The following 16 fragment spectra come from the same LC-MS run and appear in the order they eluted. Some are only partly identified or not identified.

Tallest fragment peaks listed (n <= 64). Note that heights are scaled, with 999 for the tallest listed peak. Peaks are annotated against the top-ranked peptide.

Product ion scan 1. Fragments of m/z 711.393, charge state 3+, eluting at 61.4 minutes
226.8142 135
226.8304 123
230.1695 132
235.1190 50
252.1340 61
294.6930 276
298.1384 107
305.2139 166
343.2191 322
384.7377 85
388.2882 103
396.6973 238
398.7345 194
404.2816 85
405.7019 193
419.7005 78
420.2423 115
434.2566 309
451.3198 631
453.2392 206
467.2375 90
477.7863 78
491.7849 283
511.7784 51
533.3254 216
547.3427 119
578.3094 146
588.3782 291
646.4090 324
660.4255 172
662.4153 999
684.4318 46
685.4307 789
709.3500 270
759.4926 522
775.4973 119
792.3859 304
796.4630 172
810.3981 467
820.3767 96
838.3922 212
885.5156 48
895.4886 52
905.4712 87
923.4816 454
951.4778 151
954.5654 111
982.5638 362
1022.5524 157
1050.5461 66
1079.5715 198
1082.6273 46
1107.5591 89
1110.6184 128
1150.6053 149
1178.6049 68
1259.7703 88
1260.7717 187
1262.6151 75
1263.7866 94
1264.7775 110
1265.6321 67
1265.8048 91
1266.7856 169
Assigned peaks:
m/z 235.1190: int PH
m/z 294.6930: y2^2
m/z 298.1384: int PAT(fo)
m/z 305.2139: tag ion
m/z 343.2191: y3^2
m/z 398.7345: y4-18^2
m/z 420.2423: b1
m/z 434.2566: y5-18^2
m/z 451.3198: y1
m/z 491.7849: y6^2
m/z 578.3094: b3
m/z 588.3782: y2
m/z 685.4307: y3
m/z 709.3500: b4
m/z 792.3859: b5-18
m/z 796.4630: y4-18
m/z 810.3981: b5
m/z 885.5156: y5
m/z 895.4886: a6
m/z 905.4712: b6-18
m/z 923.4816: b6
m/z 982.5638: y6
m/z 1022.5524: b7
m/z 1079.5715: b8
m/z 1110.6184: y8
m/z 1150.6053: b9
Best match: (tmtpro)-DGTMTLVGAPAT(fo)PHK(tmtpro)
Conf.: 0.90
Mods: a TMTpro tag on the N-terminus, formylation on T12 and a TMTpro tag on K15; Molecular formula: C81[13C]14H156N20[15N]4O28S; Precursor neutral mass: 2131.157 Da

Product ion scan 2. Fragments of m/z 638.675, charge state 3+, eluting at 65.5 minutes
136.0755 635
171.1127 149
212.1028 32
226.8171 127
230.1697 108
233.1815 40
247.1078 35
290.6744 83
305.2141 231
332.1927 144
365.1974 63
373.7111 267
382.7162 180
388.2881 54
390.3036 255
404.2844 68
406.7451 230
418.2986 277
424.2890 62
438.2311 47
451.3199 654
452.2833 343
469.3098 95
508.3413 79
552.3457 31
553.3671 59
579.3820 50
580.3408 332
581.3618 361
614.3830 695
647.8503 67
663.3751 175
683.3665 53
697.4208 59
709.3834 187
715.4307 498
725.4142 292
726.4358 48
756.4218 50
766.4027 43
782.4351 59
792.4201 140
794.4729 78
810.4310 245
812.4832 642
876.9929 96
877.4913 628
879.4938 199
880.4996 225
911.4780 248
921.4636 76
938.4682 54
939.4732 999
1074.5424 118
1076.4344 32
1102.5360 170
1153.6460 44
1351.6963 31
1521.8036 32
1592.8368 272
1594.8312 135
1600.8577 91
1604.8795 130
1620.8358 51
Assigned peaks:
m/z 136.0755: imm(Y)
m/z 305.2141: tag ion
m/z 406.7451: y4^2
m/z 424.2890: a1
m/z 451.3199: y1
m/z 452.2833: b1
m/z 552.3457: a2
m/z 580.3408: b2
m/z 614.3830: y2
m/z 697.4208: y3-18
m/z 709.3834: b3
m/z 715.4307: y3
m/z 782.4351: a4
m/z 792.4201: b4-18
m/z 794.4729: y4-18
m/z 810.4310: b4
m/z 812.4832: y4
m/z 911.4780: a5
m/z 921.4636: b5-18
m/z 939.4732: b5
m/z 1074.5424: a6
m/z 1102.5360: b6
Best match: (tmtpro)-FQT(fo)TEYPTYK(tmtpro)
Conf.: 0.80
Alternatives: (tmtpro)-FQTT(fo)EYPTYK(tmtpro) 0.10
Precursor neutral mass: 1913.003 Da

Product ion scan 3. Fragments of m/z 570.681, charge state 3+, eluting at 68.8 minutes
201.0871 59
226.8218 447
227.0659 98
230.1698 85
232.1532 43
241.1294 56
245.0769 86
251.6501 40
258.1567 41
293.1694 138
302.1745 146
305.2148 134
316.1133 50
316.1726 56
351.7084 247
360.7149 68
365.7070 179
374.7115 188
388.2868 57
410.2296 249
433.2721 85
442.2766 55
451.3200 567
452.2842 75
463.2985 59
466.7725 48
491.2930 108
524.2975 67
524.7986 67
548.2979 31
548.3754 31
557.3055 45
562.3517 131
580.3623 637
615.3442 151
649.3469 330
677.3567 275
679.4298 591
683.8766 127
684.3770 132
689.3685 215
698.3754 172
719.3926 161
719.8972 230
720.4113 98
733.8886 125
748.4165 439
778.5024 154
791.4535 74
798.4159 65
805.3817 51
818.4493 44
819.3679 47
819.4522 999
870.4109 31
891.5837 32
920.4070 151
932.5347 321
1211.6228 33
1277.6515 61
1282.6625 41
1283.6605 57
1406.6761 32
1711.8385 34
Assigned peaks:
m/z 305.2148: tag ion
m/z 433.2721: b1
m/z 451.3200: y1
m/z 548.2979: b2
m/z 562.3517: y2-18
m/z 580.3623: y2
m/z 649.3469: b3
m/z 679.4298: y3
m/z 748.4165: b4
m/z 778.5024: y4
m/z 791.4535: a5
m/z 819.4522: b5
m/z 891.5837: y5
m/z 932.5347: b6
Best match: (tmtpro)-QS(fo)TVALVVEK(tmtpro)
Conf.: 0.85
Alternatives: other 0.15
Mods: a TMTpro tag on the N-terminus, formylation on S2 and a TMTpro tag on K10; Molecular formula: C64[13C]14H134N14[15N]4O23; Organism: Bdellovibrio bacteriovorus; Precursor neutral mass: 1709.021 Da

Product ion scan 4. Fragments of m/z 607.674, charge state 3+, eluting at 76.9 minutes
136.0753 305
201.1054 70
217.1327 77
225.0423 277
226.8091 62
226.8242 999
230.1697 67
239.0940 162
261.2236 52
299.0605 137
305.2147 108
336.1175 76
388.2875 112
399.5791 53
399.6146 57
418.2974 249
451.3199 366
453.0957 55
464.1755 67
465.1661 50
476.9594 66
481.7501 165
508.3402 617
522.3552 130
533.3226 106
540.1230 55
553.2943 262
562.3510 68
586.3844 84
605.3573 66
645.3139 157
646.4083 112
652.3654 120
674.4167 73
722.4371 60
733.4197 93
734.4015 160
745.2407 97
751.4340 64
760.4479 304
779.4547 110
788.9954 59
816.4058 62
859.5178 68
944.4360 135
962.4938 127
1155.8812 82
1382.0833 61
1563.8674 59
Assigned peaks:
m/z 305.2147: tag ion
m/z 418.2974: b1
m/z 451.3199: y1
m/z 481.7501: y6^2
m/z 508.3402: y2
m/z 533.3226: b2
m/z 605.3573: y3
m/z 646.4083: b3
m/z 734.4015: y4
m/z 760.4479: b4
m/z 859.5178: b5
m/z 962.4938: y6
Best match: (tmtpro)-LDLNVPMEN(-nh3)GK(tmtpro)
Conf.: 0.65
Alternatives: other 0.35
Precursor neutral mass: 1820.000 Da

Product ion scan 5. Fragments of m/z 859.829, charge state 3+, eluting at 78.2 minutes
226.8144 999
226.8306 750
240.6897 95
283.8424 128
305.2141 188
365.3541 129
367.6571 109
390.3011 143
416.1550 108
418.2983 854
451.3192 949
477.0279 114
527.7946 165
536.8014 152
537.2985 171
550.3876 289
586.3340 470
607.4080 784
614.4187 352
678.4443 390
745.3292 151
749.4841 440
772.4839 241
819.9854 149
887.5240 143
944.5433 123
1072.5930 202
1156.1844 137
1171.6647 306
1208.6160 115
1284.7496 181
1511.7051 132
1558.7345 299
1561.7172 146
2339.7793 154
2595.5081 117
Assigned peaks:
m/z 305.2141: tag ion
m/z 390.3011: a1
m/z 418.2983: b1
m/z 451.3192: y1
m/z 550.3876: y2
m/z 607.4080: y3
m/z 614.4187: b3
m/z 678.4443: y4
m/z 749.4841: y5
m/z 772.4839: b5
m/z 887.5240: b6
m/z 944.5433: b7
m/z 1072.5930: b8
m/z 1171.6647: b9
m/z 1284.7496: b10
Best match: (tmtpro)-LPVGTN(deam)GQVLTADSAVAAGVK(tmtpro)
Conf.: 0.99
Mods: a TMTpro tag on the N-terminus, deamidation on N6 and a TMTpro tag on K21; Molecular formula: C101[13C]14H195N25[15N]4O36; Organism: Bdellovibrio bacteriovorus; Precursor neutral mass: 2576.465 Da

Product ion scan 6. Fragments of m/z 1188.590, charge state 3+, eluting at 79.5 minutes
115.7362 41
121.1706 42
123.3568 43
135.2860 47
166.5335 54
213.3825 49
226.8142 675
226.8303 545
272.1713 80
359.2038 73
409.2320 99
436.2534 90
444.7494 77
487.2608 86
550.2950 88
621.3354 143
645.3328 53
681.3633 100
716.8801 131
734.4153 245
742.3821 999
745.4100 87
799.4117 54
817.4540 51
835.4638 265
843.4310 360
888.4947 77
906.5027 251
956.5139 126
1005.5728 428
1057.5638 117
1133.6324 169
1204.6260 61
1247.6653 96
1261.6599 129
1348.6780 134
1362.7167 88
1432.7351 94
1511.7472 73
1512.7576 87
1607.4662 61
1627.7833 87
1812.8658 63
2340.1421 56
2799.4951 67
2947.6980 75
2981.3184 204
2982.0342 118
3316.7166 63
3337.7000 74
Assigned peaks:
m/z 272.1713: y2
m/z 359.2038: y3
m/z 436.2534: b1
m/z 487.2608: y4
m/z 550.2950: b2
m/z 621.3354: b3
m/z 645.3328: y6
m/z 734.4153: b4
m/z 817.4540: b5-18
m/z 835.4638: b5
m/z 888.4947: b6-18
m/z 906.5027: b6
m/z 1005.5728: b7
m/z 1133.6324: b8
m/z 1247.6653: b9
m/z 1432.7351: b11
Best match: (tmtpro)-MNALTAVQNNAVDSGQDYSGFTLTP(ox)SAQSPR picked at isotope +3
Conf.: 0.90
Mods: a TMTpro tag on the N-terminus and oxidation on P25; Molecular formula: C144[13C]7H239N41[15N]2O54S; Precursor neutral mass: 3562.748 Da (M+3 peak)

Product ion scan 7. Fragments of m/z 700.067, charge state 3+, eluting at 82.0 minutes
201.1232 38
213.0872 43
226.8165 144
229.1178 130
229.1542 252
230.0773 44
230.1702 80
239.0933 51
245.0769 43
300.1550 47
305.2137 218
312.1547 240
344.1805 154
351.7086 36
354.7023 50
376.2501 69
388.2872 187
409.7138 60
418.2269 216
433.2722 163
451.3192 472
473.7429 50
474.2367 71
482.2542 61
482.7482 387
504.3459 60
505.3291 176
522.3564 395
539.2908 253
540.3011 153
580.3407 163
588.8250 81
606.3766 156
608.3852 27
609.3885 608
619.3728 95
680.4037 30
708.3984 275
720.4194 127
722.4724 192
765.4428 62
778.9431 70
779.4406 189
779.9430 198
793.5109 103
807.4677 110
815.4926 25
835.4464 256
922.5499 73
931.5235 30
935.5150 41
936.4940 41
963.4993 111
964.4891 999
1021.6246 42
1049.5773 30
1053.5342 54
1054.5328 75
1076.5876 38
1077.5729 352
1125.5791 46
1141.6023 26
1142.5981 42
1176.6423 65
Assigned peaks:
m/z 201.1232: int LS
m/z 229.1178: int VE
m/z 230.0773: int ND
m/z 245.0769: int DQ(deam)
m/z 300.1550: int VEA
m/z 305.2137: tag ion
m/z 451.3192: y1
m/z 504.3459: y2-18
m/z 505.3291: b2
m/z 522.3564: y2
m/z 606.3766: b3
m/z 609.3885: y3
m/z 720.4194: b4
m/z 722.4724: y4
m/z 793.5109: y5
m/z 835.4464: b5
m/z 922.5499: y6
m/z 936.4940: a6
m/z 964.4891: b6
m/z 1021.6246: y7
m/z 1049.5773: a7
m/z 1077.5729: b7
m/z 1176.6423: b8
Best match: (tmtpro)-SLTNDQ(deam)IVEALSAK(tmtpro)
Conf.: 0.99
Mods: a TMTpro tag on the N-terminus, deamidation on Q6 and a TMTpro tag on K14; Molecular formula: C79[13C]14H158N18[15N]4O31; Organism: Bdellovibrio bacteriovorus; Precursor neutral mass: 2097.179 Da

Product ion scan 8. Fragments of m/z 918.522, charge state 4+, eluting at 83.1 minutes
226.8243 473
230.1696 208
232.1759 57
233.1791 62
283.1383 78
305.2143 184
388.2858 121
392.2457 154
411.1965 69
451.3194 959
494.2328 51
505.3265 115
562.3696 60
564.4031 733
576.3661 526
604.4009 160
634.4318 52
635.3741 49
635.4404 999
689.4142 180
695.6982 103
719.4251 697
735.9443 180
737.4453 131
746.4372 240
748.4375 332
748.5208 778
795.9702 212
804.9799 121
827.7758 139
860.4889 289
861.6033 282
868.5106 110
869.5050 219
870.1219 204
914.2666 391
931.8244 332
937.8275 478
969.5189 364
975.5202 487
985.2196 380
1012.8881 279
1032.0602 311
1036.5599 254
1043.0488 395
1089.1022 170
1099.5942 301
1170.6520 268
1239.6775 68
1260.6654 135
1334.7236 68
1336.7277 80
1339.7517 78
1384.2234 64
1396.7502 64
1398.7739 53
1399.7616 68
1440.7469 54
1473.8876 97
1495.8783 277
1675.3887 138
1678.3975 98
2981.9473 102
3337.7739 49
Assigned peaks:
m/z 283.1383: int PGQ
m/z 305.2143: tag ion
m/z 392.2457: b1
m/z 411.1965: int PGQQ
m/z 451.3194: y1
m/z 505.3265: b2
m/z 564.4031: y2
m/z 576.3661: b5^2
m/z 604.4009: b3
m/z 635.4404: y3
m/z 689.4142: b7^2
m/z 719.4251: b4
m/z 737.4453: y11^2
m/z 746.4372: b8^2
m/z 748.5208: y4
m/z 795.9702: b9^2
m/z 860.4889: b10^2
m/z 861.6033: y5
m/z 869.5050: y13^2
m/z 914.2666: precursor-17^4
m/z 1032.0602: y16-18^2
m/z 1043.0488: b13^2
m/z 1099.5942: b14^2
m/z 1260.6654: y20^2
m/z 1473.8876: y11
Best match: (tmtpro)-SLVDK(tmtpro)PENVEVDEIPGQQTTLLALK(tmtpro) with a sodium ion in place of a proton (+21.982 Da) (unlocalised)
Conf.: 0.90
Organism: Bdellovibrio bacteriovorus; Precursor neutral mass: 3670.059 Da

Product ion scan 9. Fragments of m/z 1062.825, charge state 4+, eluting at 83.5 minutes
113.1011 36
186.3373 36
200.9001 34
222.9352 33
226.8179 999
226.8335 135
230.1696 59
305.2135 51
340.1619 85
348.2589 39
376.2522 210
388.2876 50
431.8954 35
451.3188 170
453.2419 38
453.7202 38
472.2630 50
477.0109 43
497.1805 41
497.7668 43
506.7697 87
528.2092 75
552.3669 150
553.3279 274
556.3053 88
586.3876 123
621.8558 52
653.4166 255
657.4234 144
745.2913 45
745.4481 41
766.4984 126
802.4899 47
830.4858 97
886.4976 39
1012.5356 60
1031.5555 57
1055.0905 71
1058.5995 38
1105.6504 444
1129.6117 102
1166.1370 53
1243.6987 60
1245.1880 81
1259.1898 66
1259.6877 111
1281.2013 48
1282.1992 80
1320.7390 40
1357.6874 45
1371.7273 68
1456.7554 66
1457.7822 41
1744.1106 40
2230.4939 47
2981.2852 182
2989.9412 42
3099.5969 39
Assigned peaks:
m/z 305.2135: tag ion
m/z 340.1619: int PGGQ
m/z 348.2589: a1
m/z 376.2522: b1
m/z 451.3188: y1
m/z 453.2419: int PGGQL
m/z 528.2092: int PEWD
m/z 552.3669: y2
m/z 553.3279: y8^2
m/z 586.3876: b3
m/z 653.4166: y3
m/z 657.4234: b4
m/z 745.4481: int TPNK(tmtpro)
m/z 766.4984: y4
m/z 830.4858: int PNK(tmtpro)W
m/z 886.4976: b6
m/z 1012.5356: b8-18
m/z 1105.6504: y8
m/z 1129.6117: b9
m/z 1166.1370: b17^2
m/z 1259.1898: b18^2
m/z 1259.6877: b18^2 M+1
m/z 1281.2013: y17^2
m/z 1371.7273: b11
m/z 1456.7554: b21-17^2
Best match: (tmtpro)-APLANN(deam)GSVLEQSTPNK(tmtpro)WPEWDVPGGQLTTK(tmtpro)
Conf.: 0.80
Alternatives: (tmtpro)-APLAN(deam)NGSVLEQSTPNK(tmtpro)WPEWDVPGGQLTTK(tmtpro) 0.10
Precursor neutral mass: 4247.271 Da

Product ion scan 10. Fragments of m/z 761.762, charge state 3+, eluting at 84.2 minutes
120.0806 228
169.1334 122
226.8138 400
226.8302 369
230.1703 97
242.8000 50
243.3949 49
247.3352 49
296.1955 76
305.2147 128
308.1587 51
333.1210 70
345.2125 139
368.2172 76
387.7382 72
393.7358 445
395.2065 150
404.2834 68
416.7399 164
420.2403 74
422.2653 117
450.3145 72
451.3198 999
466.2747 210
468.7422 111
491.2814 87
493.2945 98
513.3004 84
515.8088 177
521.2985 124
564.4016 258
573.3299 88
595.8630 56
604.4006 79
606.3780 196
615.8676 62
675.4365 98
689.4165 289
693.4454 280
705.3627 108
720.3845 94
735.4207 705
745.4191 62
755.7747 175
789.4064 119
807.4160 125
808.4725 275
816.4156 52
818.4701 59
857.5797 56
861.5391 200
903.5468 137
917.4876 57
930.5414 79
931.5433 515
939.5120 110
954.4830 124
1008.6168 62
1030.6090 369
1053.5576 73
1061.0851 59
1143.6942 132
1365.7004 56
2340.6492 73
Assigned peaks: nothing assigned
Best match: not identified
Precursor neutral mass: 2282.264 Da

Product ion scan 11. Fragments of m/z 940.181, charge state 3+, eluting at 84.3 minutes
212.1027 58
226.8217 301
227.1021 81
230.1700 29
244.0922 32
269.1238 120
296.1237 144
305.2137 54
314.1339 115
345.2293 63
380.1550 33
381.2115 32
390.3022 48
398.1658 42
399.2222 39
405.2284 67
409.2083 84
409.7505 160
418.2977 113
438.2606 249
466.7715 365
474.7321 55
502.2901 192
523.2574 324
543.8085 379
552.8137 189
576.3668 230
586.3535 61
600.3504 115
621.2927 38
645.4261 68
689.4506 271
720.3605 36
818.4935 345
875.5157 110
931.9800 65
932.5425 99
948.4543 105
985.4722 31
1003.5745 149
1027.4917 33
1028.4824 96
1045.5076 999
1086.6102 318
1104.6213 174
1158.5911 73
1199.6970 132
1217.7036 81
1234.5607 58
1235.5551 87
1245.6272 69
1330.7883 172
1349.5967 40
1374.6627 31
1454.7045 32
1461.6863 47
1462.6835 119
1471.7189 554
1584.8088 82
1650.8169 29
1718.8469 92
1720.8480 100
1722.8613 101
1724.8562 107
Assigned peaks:
m/z 244.0922: int EGG
m/z 305.2137: tag ion
m/z 474.7321: y9^2
m/z 523.2574: y10^2
m/z 576.3668: b3
m/z 621.2927: y6
m/z 689.4506: b4
m/z 720.3605: y7
m/z 818.4935: b5
m/z 875.5157: b6
m/z 932.5425: b7
m/z 948.4543: y9
m/z 1003.5745: b8
m/z 1027.4917: y10-18
m/z 1028.4824: y10-17
m/z 1045.5076: y10
m/z 1086.6102: b9-18
m/z 1104.6213: b9
m/z 1158.5911: y11
m/z 1199.6970: b10-18
m/z 1217.7036: b10
m/z 1245.6272: y12
m/z 1330.7883: b11
m/z 1374.6627: y13
Best match: (tmtpro)-TVALEGGATILP(ox)ESLPPMVNTSSGR picked at isotope +1
Conf.: 0.90
Mods: a TMTpro tag on the N-terminus and oxidation on P12; Molecular formula: C115[13C]7H206N30[15N]2O41S; Organism: Bdellovibrio bacteriovorus; Precursor neutral mass: 2817.521 Da (M+1 peak)

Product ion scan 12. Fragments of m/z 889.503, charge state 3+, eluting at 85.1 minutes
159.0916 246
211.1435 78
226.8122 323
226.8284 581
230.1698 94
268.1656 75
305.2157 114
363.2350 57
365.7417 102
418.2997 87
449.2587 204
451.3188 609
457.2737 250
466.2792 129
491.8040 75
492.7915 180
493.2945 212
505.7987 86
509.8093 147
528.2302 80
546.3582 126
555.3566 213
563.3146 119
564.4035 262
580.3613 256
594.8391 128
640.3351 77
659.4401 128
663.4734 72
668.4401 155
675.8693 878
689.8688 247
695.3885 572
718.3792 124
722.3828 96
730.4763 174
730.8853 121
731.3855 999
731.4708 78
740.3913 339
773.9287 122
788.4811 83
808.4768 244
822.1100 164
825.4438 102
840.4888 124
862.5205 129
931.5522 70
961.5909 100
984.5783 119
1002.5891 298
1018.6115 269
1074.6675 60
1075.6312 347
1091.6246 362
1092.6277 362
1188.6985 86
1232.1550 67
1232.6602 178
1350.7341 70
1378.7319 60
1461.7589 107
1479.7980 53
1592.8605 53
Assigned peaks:
m/z 159.0916: imm(W)
m/z 305.2157: tag ion
m/z 451.3188: y1
m/z 528.2302: int PDSEV
m/z 546.3582: b3
m/z 564.4035: y2
m/z 659.4401: b4
m/z 663.4734: y3
m/z 730.4763: b5
m/z 862.5205: y5-17
m/z 931.5522: b7
m/z 984.5783: b8-18
m/z 1002.5891: b8
m/z 1091.6246: y7
m/z 1092.6277: y7 M+1
Best match: (tmtpro)-VAALANSAWAESVPDSEVLK(tmtpro) picked at isotope +1
Conf.: 0.90
Mods: a TMTpro tag on the N-terminus and a TMTpro tag on K20; Molecular formula: C107[13C]14H195N25[15N]4O37; Organism: Bdellovibrio bacteriovorus; Precursor neutral mass: 2665.487 Da (M+1 peak)

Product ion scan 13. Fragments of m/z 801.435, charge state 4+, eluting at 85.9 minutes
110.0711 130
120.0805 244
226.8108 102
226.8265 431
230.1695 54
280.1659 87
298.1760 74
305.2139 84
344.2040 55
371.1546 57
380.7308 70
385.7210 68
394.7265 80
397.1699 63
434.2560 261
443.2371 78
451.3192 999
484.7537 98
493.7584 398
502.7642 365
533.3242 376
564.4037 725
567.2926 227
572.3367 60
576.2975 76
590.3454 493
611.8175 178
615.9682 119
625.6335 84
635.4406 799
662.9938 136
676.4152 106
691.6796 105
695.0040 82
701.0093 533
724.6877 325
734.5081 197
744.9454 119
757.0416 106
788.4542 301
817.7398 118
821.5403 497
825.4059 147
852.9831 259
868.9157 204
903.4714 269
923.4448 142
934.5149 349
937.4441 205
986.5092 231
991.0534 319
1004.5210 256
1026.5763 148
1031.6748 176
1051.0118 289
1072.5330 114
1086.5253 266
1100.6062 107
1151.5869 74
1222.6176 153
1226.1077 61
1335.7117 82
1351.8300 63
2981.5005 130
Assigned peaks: nothing assigned
Best match: unassigned
Precursor neutral mass: 3201.711 Da

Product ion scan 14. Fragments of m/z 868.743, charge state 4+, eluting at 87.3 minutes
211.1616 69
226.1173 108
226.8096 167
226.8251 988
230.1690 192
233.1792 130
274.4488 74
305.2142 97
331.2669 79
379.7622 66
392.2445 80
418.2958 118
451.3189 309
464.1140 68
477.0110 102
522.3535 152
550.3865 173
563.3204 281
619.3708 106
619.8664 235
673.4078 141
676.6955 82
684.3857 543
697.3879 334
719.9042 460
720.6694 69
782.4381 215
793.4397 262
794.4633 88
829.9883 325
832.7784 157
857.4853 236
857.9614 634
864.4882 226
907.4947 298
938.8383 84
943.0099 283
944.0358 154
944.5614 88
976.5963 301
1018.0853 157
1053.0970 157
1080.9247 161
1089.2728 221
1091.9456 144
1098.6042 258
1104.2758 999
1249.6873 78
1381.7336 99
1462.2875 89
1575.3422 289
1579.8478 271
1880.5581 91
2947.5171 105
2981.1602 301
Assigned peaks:
m/z 305.2142: tag ion
m/z 392.2445: b1
m/z 451.3189: y1
m/z 550.3865: y2
m/z 563.3204: b5^2
m/z 619.8664: b6^2
m/z 673.4078: y9^2
m/z 684.3857: b7^2
m/z 719.9042: b8^2
m/z 793.4397: b9^2
m/z 794.4633: y11^2
m/z 829.9883: y12^2
m/z 832.7784: b17^3
m/z 857.9614: b10^2
m/z 864.4882: precursor-17^4
m/z 907.4947: b11^2
m/z 943.0099: b12^2
m/z 944.0358: y14^2
m/z 976.5963: y6
m/z 1053.0970: y16^2
Best match: (tmtpro)-SGK(tmtpro)S(fo)ELEAFEVALENVRPTVEVK(tmtpro)
Conf.: 0.80
Alternatives: other 0.20
Precursor neutral mass: 3470.943 Da

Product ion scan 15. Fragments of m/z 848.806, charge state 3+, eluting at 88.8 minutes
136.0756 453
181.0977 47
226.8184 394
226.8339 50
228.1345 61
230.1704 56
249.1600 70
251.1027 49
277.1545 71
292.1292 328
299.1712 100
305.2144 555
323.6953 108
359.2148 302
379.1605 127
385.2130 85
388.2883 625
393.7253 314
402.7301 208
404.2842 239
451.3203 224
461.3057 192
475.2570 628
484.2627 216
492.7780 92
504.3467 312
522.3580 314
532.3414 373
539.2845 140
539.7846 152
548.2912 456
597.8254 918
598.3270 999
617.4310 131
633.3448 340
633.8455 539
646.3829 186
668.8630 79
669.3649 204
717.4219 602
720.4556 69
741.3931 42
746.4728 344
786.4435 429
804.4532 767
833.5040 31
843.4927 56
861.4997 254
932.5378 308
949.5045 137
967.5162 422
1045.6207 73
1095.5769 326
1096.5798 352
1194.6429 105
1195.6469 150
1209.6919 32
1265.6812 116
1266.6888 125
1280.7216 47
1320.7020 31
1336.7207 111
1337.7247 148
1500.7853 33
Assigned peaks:
m/z 136.0756: imm(Y)
m/z 299.1712: int QVA
m/z 305.2144: tag ion
m/z 379.1605: int SYQ
m/z 404.2842: b1
m/z 451.3203: y1
m/z 504.3467: a2
m/z 522.3580: y2
m/z 532.3414: b2
m/z 617.4310: y3-18
m/z 646.3829: b3
m/z 717.4219: b4
m/z 746.4728: y4
m/z 786.4435: b5-18
m/z 804.4532: b5
m/z 843.4927: y5-18
m/z 861.4997: y5
m/z 932.5378: y6
m/z 949.5045: b6-18
m/z 967.5162: b6
m/z 1045.6207: y7
m/z 1095.5769: b7
m/z 1096.5798: b7 M+1
m/z 1194.6429: b8
m/z 1195.6469: b8 M+1
m/z 1265.6812: b9
m/z 1266.6888: b9 M+1
m/z 1336.7207: b10
m/z 1337.7247: b10 M+1
Best match: (tmtpro)-VQNASYQVAAYLADE(-h2o)IAK(tmtpro)
Conf.: 0.35
Alternatives: (tmtpro)-VQNASYQVAAYLAD(-h2o)EIAK(tmtpro) 0.10; other 0.55
Precursor neutral mass: 2543.396 Da

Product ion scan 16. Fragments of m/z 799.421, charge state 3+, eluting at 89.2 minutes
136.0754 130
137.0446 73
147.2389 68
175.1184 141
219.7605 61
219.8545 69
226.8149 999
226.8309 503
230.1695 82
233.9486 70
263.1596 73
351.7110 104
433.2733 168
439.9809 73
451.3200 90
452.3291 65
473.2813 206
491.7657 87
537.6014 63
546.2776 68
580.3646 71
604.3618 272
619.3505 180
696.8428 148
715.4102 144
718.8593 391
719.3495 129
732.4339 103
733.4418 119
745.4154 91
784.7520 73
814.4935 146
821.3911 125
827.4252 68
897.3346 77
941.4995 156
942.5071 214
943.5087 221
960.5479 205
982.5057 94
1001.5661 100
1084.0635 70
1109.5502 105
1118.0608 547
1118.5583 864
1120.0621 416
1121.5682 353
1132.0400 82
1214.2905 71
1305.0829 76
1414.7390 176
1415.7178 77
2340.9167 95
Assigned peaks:
m/z 175.1184: y1
m/z 433.2733: b1
m/z 473.2813: y4
m/z 546.2776: y9^2
m/z 619.3505: b2
m/z 715.4102: y6
m/z 718.8593: y12^2
m/z 732.4339: b3
m/z 943.5087: b5-17
m/z 960.5479: b5
m/z 982.5057: y16^2
Best match: (tmtpro)-QWIIDTPFQPELENAIR + a sodium ion in place of a proton (+21.982 Da) (site open)
Conf.: 0.90
Precursor neutral mass: 2395.241 Da

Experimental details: The enzyme used for digestion was trypsin. The instrument in this experiment was Orbitrap Fusion Lumos.